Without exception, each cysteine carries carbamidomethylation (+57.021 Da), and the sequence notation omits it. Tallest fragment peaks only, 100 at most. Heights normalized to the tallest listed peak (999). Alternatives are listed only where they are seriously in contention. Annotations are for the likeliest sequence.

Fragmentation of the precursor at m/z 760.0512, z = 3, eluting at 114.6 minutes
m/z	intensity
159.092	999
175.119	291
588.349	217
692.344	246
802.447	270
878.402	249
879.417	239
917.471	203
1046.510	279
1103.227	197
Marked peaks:
175.119  y1
588.349  y6
802.447  y8
917.471  y9
1046.510  y10
692.344  b7
878.402  b8
159.092  immonium W
Possible peptides:
- HGIASPEWVAALEDVDAALSAR | highly likely, 90%
PTMs: none
Molecular formula: C100H156N28O33
Mass error: -3.2 ppm
Share of listed intensity explained: 86%
Cleavages seen: 7 of 21
Order not fixed by the main ion series: H1-E7, V9-L12, V15-D16, A17-A21

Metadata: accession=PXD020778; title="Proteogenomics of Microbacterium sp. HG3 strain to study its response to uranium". organism=Microbacterium sp. Experimental condition: strain: HG3. The proteins had been digested by trypsin. Instrument | Q Exactive HF.